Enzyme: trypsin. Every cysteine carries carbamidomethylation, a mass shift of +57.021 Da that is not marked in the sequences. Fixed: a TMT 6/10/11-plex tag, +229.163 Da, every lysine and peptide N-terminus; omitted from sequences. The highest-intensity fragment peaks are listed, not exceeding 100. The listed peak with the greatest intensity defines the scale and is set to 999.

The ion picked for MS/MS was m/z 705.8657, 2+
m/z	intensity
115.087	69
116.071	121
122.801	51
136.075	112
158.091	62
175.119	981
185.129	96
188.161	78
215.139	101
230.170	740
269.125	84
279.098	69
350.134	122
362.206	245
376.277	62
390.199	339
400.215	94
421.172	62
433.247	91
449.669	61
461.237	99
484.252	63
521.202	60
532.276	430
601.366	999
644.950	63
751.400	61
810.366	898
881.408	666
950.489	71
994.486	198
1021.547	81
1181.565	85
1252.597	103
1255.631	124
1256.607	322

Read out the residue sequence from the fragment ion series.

Precursor neutral mass is 1409.717 Da (m/z 705.8657, charge state 2+).

The y-ion series, read from the C-terminus, with a start of 19.018 (water plus a proton):
y1 175.119: +156.101 = R
y 601.366: +426.247 = a gap (residues unknown)
y 950.489: +349.123 = maybe W + Y; order not shown
Taking the last y ion from MH+ leaves 460.24 = maybe A + C(+57.02), after taking off the terminal +229.16; order not shown

With a proton (1.007) as the starting point, the b ladder from the N-terminus reads:
b1 390.199: +389.192 = C(+57.02) with the terminal +229.16
b2 461.237: +71.038 = A
b3 532.276: +71.039 = A
b5 810.366: +278.090 = maybe D + Y, or F + M, or M + M(+15.99); order not shown
b6 881.408: +71.042 = A
b7 994.486: +113.078 = L/I
Between the last b ion and the whole peptide (MH+ - H2O): 398.23 = a gap (residues unknown)

From b 994.486, y 175.119 and the neutral mass: 242.13 = maybe E + L/I; order not shown

The steps fix CAA[gap 278.090]AL[gap 242.13]R, where a mass stands for residues that they leave open. Mass does not tell L from I, so L stands for either.

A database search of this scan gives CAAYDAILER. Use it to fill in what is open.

278.090 Da is YD, whose residues add up to 278.090.
242.13 Da is LE, whose residues add up to 242.127.
Peptide mass: 1409.718 Da (calculated).

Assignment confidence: firm, 99%
Explained peaks:
m/z 175.119: y1
m/z 601.366: y5
m/z 950.489: y8
m/z 1021.547: y9
m/z 390.199: b1
m/z 461.237: b2
m/z 532.276: b3
m/z 810.366: b5
m/z 881.408: b6
m/z 994.486: b7
m/z 158.091: y1-NH3
m/z 400.215: y3-NH3
m/z 362.206: a1
m/z 433.247: a2
m/z 185.129: int. AI
m/z 279.098: int. YD
m/z 350.134: int. AYD
m/z 421.172: int. AAYD
m/z 136.075: imm. Y
m/z 230.170: cleaved tag